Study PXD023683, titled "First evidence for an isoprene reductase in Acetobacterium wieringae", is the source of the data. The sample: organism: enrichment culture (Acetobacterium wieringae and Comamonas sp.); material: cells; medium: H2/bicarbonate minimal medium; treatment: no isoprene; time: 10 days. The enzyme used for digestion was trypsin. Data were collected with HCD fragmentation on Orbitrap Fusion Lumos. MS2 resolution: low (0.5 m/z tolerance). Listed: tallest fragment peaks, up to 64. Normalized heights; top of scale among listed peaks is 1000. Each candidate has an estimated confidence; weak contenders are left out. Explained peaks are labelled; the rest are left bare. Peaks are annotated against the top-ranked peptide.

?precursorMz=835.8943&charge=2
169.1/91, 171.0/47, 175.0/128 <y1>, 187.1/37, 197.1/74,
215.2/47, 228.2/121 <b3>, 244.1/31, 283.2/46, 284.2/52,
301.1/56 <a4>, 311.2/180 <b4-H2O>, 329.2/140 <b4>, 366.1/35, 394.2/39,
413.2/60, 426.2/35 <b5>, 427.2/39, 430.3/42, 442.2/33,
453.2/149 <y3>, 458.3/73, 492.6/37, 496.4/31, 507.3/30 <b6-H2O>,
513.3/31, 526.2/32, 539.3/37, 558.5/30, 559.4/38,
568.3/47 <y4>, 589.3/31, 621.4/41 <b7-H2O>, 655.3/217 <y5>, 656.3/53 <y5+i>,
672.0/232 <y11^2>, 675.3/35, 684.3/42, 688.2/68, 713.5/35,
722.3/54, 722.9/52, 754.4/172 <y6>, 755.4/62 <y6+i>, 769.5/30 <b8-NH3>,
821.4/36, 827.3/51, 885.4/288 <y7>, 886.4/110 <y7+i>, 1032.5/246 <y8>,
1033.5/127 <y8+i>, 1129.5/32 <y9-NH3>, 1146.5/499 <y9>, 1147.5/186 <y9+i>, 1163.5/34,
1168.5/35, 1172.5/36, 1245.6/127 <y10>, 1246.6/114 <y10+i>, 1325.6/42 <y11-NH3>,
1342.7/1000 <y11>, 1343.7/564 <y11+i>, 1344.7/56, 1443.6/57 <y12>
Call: GGLTPVNFMVSDYDR
Probability correct: 99%
Other contenders: none
Mods: none | Elemental formula: C73H111N19O24S | Monoisotopic mass: 1669.7770 Da | Precursor mass error: -1.8 ppm | Intensity explained: 77% | Bond coverage: 11 of 14 | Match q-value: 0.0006